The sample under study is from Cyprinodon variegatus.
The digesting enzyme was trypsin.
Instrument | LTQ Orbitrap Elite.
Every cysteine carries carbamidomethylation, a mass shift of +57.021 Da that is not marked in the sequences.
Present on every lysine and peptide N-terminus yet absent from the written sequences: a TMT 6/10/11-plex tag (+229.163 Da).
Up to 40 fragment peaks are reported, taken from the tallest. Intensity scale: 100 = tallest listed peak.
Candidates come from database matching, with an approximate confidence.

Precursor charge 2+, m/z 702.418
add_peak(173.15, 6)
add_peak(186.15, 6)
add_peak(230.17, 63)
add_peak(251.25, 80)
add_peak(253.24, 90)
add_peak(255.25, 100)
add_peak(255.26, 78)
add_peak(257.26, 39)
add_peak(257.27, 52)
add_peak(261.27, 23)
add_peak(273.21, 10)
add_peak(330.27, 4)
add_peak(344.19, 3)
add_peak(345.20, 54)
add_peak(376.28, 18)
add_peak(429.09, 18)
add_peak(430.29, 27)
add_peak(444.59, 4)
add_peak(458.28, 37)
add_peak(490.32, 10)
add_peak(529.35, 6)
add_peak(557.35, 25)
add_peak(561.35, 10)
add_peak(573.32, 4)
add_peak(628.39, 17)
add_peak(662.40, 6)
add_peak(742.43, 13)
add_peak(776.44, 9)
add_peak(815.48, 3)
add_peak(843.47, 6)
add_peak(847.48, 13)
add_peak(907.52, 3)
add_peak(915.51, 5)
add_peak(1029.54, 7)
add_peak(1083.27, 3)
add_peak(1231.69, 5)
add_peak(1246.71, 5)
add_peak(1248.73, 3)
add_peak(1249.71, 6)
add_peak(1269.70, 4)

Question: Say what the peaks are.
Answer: 376.28 -> y1+ +K; 490.32 -> y2+ +N; 561.35 -> y3+ +A; 662.40 -> y4+ +T; 776.44 -> y5+ +N; 847.48 -> y6+ +A; 345.20 -> b1+ +D; 458.28 -> b2+ +I; 557.35 -> b3+ +V; 628.39 -> b4+ +A; 742.43 -> b5+ +N; 843.47 -> b6+ +T; 430.29 -> a2+; 529.35 -> a3+; 815.48 -> a6+; 230.17 -> tag ion

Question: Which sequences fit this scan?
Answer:
1. DIVANTANK - 0.99

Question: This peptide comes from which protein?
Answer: 3-hydroxybutyrate dehydrogenase, type 1 (A0A3Q2ECZ2), residues 270 to 278 (shared; other genes: 1).

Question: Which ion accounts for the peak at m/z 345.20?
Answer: The signal at m/z 345.20 corresponds to b1+, namely the first residue (D), charge 1+.

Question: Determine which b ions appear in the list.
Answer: b1, b2, b3, b4, b5 and b6.

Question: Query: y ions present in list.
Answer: y1, y2, y3, y4, y5 and y6.